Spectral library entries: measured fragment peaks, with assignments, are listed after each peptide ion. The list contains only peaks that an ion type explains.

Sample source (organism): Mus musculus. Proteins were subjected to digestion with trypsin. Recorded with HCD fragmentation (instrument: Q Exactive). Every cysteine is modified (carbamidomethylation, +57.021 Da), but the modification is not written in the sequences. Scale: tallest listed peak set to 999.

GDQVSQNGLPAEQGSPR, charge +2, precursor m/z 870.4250
173.056 32 b2
175.119 42 y1
200.140 31 QV-CO internal
228.135 30 QV internal
272.173 85 y2
301.115 314 b3
372.189 45 a4
400.183 82 b4
416.226 60 y4
544.282 118 y5
673.321 35 y6
729.326 30 b7
769.312 37 b8-NH3
841.418 999 y8
881.418 47 b9-H2O
882.397 59 b9-NH3
899.424 52 b9
954.499 57 y9
1011.520 178 y10
1125.572 170 y11
1236.604 41 y12-NH3
1253.623 80 y12
1323.635 68 y13-NH3
1340.653 268 y13
1439.728 30 y14
Probability: 99%